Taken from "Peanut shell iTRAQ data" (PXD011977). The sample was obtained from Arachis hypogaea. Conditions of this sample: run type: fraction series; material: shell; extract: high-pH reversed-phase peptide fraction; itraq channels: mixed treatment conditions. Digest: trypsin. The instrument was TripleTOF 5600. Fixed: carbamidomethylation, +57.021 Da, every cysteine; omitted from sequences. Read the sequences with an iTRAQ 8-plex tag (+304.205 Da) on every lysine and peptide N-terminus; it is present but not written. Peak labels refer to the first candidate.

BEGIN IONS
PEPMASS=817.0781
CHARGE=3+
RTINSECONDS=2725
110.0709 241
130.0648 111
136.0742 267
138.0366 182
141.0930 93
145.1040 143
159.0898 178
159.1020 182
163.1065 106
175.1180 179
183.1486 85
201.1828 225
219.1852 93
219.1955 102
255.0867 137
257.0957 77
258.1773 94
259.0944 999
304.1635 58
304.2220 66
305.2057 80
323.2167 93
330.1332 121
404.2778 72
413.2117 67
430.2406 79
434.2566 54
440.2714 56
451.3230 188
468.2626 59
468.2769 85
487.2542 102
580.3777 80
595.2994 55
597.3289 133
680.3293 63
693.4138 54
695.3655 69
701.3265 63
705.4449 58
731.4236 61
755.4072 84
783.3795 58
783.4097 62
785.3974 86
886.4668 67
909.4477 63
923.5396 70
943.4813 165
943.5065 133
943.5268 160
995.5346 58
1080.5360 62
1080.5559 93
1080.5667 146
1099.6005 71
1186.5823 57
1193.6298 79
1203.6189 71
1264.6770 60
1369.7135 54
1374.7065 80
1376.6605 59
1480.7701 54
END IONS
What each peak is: 136.0742 -> imm Y; 110.0709 -> imm H; 175.1180 -> y1; 159.0898 -> imm W; 943.5065 -> y10; 597.3289 -> b2; 487.2542 -> y5; 1080.5559 -> y11; 468.2769 -> b1; 755.4072 -> a3; 430.2406 -> y4; 1193.6298 -> y12; 413.2117 -> y4-NH3; 886.4668 -> y9; 783.4097 -> b3; 1264.6770 -> y13; 1480.7701 -> y15
Possible identities:
  YEWWSEALHGVSNVGPGTR (99%)
Elemental formula: C104[13C]7H161N30[15N]O32 | Calculated mass: 2448.2129 Da | Explained intensity: 27% | Bonds covered: 12 of 18 | Order taken from the database: S5-E6, V11-V14, P16-T18